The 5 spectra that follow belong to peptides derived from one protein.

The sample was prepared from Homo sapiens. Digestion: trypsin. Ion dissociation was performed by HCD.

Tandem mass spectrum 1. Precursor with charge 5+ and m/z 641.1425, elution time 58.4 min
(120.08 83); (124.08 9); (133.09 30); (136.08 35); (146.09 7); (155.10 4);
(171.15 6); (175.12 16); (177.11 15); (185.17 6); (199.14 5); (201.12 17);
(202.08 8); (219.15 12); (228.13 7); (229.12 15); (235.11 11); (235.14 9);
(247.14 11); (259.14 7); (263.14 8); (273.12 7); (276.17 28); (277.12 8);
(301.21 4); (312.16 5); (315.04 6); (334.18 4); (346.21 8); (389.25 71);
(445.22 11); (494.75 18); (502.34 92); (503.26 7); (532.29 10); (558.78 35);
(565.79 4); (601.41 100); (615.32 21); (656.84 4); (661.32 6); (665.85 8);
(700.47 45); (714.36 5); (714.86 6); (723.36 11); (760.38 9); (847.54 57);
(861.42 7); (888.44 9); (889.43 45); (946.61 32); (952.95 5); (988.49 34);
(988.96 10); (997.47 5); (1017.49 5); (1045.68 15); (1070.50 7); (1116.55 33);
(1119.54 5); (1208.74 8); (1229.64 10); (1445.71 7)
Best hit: VEFRPMEVQLTDFENSAYVVFVVLLTR (high, 99%)
Peak identities:
120.08  imm. F
136.08  imm. Y
171.15  VV-CO internal
175.12  y1
199.14  VV internal
201.12  a2
202.08  NS internal
219.15  VF-CO internal
228.13  VQ internal
229.12  b2
235.11  AY internal
235.14  YV-CO internal
247.14  VF internal
259.14  y2-NH3
263.14  YV internal
273.12  NSA internal
276.17  y2
277.12  EF internal
301.21  y5 2+
334.18  AYV internal
346.21  VVF internal
389.25  y3
445.22  b7 2+
494.75  b8 2+
502.34  y4
532.29  b4
558.78  b9 2+
601.41  y5
615.32  b10 2+
656.84  b11-H2O 2+
665.85  b11 2+
700.47  y6
714.36  b12-H2O 2+
714.86  b12-H2O 2+ isotope
723.36  b12 2+
760.38  b6
847.54  y7
889.43  b7
946.61  y8
952.95  b16-H2O 2+
988.49  b8
988.96  b17-NH3 2+
997.47  b17 2+
1045.68  y9
1070.50  b18-NH3 2+
1116.55  b9
1119.54  b19-H2O 2+
1208.74  y10
1229.64  b10
1445.71  b12

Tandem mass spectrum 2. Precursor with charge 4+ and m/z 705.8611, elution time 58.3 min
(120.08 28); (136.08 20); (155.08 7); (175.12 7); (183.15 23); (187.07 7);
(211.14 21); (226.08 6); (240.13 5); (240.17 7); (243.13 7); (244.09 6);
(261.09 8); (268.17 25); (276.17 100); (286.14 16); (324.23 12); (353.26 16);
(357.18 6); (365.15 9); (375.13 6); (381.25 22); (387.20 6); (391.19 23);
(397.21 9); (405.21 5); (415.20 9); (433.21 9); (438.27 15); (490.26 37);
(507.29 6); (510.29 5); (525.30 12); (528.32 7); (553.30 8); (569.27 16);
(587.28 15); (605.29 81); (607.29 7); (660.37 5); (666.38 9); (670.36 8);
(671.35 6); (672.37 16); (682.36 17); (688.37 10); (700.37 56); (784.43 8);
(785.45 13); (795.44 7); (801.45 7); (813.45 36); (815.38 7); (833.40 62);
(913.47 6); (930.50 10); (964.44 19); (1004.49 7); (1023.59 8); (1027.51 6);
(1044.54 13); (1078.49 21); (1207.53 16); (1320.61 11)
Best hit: EGVFPGLIPILNSYLENMEVDVDTR (high, 99%)
Peak identities:
120.08  imm. F
136.08  imm. Y
155.08  PG internal
175.12  y1
183.15  IP-CO internal
187.07  b2
211.14  IP internal
226.08  EN-H2O internal
243.13  LE internal
244.09  EN internal
261.09  ME internal
268.17  PGL internal
276.17  y2
286.14  b3
324.23  LIP internal
357.18  LEN internal
365.15  NSY internal
375.13  ENM internal
381.25  PGLI internal
391.19  y3
405.21  a4
415.20  b4-H2O
433.21  b4
438.27  PILN internal
490.26  y4
525.30  PILNS internal
569.27  b6-H2O
587.28  b6
605.29  y5
672.37  a7
682.36  b7-H2O
688.37  PILNSY internal
700.37  b7
785.45  a8
795.44  b8-H2O
813.45  b8
833.40  y7
964.44  y8
1004.49  y17 2+
1023.59  b10
1078.49  y9
1207.53  y10
1320.61  y11

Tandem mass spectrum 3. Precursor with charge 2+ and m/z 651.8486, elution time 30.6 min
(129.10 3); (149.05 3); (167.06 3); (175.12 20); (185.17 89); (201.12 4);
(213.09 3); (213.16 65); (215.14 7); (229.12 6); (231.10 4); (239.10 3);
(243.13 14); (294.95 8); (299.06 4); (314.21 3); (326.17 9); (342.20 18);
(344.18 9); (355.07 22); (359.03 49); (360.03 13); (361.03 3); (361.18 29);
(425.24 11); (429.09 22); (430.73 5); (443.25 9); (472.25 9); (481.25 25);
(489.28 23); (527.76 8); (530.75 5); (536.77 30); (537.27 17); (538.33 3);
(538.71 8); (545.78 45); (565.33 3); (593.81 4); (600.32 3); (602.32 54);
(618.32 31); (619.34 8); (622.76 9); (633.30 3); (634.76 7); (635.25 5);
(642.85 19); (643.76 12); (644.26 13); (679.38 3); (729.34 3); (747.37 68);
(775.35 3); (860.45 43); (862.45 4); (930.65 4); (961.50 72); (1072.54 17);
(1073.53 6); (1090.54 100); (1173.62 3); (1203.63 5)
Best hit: VLETLQ[Deamidated]EKGER (high, 99%)
Peak identities:
175.12  y1
185.17  a2
213.09  ET-H2O internal
213.16  b2
215.14  TL internal
231.10  ET internal
243.13  LE internal
314.21  a3
326.17  LET-H2O internal
342.20  b3
344.18  LET internal
361.18  y3
425.24  b4-H2O
430.73  y7 2+
443.25  b4
481.25  y8 2+
489.28  y4
536.77  y9-H2O 2+
545.78  y9 2+
593.81  y10-NH3 2+
600.32  y5-H2O
602.32  y10 2+
618.32  y5
642.85  p-H2O 2+
747.37  y6
860.45  y7
961.50  y8
1072.54  y9-H2O
1090.54  y9
1203.63  y10

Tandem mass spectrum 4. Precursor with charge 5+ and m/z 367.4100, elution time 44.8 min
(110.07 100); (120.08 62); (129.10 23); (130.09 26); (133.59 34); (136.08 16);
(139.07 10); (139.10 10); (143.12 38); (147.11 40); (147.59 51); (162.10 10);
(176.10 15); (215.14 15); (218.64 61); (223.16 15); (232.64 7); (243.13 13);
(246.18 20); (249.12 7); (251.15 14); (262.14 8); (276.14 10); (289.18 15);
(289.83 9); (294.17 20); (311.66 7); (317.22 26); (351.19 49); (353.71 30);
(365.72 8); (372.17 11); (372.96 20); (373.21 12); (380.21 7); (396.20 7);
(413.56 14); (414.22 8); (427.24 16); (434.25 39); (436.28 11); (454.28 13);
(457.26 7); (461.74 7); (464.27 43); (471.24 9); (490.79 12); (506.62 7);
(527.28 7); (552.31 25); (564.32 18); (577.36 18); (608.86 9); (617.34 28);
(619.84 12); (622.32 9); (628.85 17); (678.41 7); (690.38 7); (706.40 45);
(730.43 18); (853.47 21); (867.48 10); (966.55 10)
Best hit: RHGILQ[Deamidated]FLHIYHAVK (fairly high, 90%)
Peak identities:
110.07  imm. H
120.08  imm. F
129.10  y1-H2O
130.09  y1-NH3
136.08  imm. Y
139.07  b2-NH3 2+
147.11  y1
147.59  b2 2+
176.10  b3 2+
215.14  LQ[Deamidated]-CO internal
223.16  LH-CO internal
232.64  b4 2+
243.13  LQ[Deamidated] internal
246.18  y2
251.15  LH internal
289.18  b5 2+
289.83  y7 3+
294.17  b2
317.22  y3
351.19  b3
353.71  b6 2+
365.72  y6 2+
372.17  YHA internal
427.24  b7 2+
434.25  y7 2+
436.28  a4
454.28  y4
457.26  y11 3+
464.27  b4
471.24  YHAV internal
490.79  y8 2+
552.31  b9 2+
564.32  y9 2+
577.36  b5
608.86  b10 2+
617.34  y5
628.85  y10 2+
678.41  a6
690.38  b11 2+
706.40  b6
730.43  y6
853.47  b7
867.48  y7
966.55  b8

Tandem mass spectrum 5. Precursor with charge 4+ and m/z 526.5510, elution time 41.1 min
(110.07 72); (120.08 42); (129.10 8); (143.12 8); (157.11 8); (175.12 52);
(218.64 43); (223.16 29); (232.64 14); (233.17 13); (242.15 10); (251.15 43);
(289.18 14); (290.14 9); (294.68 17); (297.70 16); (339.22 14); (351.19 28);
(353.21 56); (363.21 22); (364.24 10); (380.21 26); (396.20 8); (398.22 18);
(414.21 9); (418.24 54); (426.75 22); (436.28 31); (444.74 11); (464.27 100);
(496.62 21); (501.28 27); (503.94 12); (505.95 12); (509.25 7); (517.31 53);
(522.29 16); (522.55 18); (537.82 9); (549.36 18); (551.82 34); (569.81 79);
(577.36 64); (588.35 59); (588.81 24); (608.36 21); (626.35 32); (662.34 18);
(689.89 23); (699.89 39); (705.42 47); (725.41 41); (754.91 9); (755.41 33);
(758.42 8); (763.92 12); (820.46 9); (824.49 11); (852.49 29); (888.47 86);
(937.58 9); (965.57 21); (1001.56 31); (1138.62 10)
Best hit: RHGILQFLHIYHAVKDR (high, 99%)
Peak identities:
110.07  imm. H
120.08  imm. F
157.11  y1-H2O
175.12  y1
223.16  LH-CO internal
232.64  b4 2+
242.15  LQ internal
251.15  LH internal
289.18  b5 2+
290.14  y2
294.68  y5 2+
351.19  b3
353.21  b6 2+
363.21  y6 2+
364.24  LHI internal
380.21  y9 3+
398.22  FLH internal
414.21  HIY internal
418.24  y3
426.75  b7 2+
436.28  a4
444.74  y7 2+
464.27  b4
501.28  y8 2+
505.95  b12 3+
517.31  y4
522.29  p-NH3 4+
522.55  p-NH3 4+ isotope
549.36  a5
551.82  b9 2+
569.81  y9 2+
577.36  b5
588.35  y5
608.36  b10 2+
626.35  y10 2+
689.89  b11 2+
699.89  y11 2+
705.42  b6
725.41  y6
754.91  y12-H2O 2+
755.41  y12-NH3 2+
758.42  b12 2+
763.92  y12 2+
820.46  y13 2+
824.49  a7
852.49  b7
888.47  y7
937.58  a8
965.57  b8
1001.56  y8
1138.62  y9

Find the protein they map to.
Glutamate--cysteine ligase catalytic subunit (GCLC, P48506).

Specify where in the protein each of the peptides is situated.
RHGILQFLHIYHAVK (24-38), RHGILQFLHIYHAVKDR (24-40), VLETLQEKGER (74-84), VEFRPMEVQLTDFENSAYVVFVVLLTR (424-450), EGVFPGLIPILNSYLENMEVDVDTR (528-552).

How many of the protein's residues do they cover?
80 of 637 residues; coverage 13%.